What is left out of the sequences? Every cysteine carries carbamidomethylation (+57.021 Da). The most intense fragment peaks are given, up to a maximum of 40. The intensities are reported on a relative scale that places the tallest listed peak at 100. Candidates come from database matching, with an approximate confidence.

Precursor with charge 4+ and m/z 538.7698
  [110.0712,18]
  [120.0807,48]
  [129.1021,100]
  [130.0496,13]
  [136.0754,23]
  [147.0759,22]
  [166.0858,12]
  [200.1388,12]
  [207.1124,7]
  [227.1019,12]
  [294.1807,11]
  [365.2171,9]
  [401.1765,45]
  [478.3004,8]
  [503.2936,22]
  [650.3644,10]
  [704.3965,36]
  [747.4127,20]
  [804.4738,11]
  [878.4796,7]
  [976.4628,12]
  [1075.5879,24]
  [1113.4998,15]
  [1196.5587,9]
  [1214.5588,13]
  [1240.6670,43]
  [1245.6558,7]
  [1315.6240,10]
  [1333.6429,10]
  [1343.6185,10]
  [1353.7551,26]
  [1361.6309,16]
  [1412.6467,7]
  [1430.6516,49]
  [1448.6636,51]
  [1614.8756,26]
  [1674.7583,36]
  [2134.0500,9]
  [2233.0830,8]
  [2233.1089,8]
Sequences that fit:
1) REDYKFHHTFSPEIAKF (firm)
Calculated monoisotopic mass: 2151.0538 Da; Error: -1.7 ppm; Matched intensity: 53%; Bond coverage: 9 of 16; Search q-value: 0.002; Protein: Protein disulfide-isomerase A4 (Pdia4, P08003); Residues: 324-340; Taxon: Mus musculus; Precursor neutral mass: 2151.050 Da; Residues the ladder does not order: R1-D3, Y4-H7, H8-T9, P12-E13
Identified fragments: y1 at 166.0858 | y2 at 294.1807 | y3 at 365.2171 | y4 at 478.3004 | y6 at 704.3965 | b3 at 401.1765 | b7 at 976.4628 | b9 at 1214.5588 | b10 at 1361.6309 | b11 at 1448.6636 | b13 at 1674.7583 | b9-H2O at 1196.5587 | b10-H2O at 1343.6185 | b11-H2O at 1430.6516 | a10 at 1333.6429 | AK internal at 200.1388 | PE internal at 227.1019 | immonium H at 110.0712 | immonium F at 120.0807 | immonium Y at 136.0754

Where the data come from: Species of origin: Mus musculus. Conditions of this sample: extract: 80% acetonitrile supernatant, HLB solid phase extraction, reduced and alkylated peptides. The spectra come from peptides that were not subjected to protease digestion. Mass spectrometer used: Q Exactive.